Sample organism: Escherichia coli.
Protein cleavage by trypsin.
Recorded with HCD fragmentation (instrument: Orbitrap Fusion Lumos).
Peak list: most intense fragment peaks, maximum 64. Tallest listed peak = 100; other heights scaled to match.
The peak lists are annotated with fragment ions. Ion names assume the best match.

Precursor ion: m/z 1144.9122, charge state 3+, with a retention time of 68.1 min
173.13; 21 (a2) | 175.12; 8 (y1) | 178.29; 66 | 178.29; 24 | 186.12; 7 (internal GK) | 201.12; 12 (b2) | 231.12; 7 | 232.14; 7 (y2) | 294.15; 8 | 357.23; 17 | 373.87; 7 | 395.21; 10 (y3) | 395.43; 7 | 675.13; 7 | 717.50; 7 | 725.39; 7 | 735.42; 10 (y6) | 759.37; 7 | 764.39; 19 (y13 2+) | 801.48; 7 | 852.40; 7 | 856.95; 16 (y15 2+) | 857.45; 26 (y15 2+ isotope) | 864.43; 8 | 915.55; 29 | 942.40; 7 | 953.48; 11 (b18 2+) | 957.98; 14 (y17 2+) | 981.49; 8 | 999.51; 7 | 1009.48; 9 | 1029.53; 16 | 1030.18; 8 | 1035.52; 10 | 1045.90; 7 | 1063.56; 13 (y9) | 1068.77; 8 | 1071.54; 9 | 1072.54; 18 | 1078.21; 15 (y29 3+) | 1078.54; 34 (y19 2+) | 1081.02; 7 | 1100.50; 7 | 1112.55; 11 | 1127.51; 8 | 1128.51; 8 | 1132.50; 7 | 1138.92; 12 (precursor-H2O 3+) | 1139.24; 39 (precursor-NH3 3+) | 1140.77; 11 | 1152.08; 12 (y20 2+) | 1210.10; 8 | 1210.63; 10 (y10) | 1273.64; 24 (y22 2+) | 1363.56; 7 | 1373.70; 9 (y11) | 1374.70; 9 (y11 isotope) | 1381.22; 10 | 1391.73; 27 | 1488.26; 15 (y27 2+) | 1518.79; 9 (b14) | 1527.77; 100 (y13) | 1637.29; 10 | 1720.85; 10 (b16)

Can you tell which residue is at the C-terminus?
It is arginine (R).

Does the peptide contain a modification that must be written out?
No, there is none to report.

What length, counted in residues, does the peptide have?
The peptide is 31 residues long.

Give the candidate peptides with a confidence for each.
SIEQGGTTLKDFLQSDGKPGYFAQELQVYGR (confidence 0.99)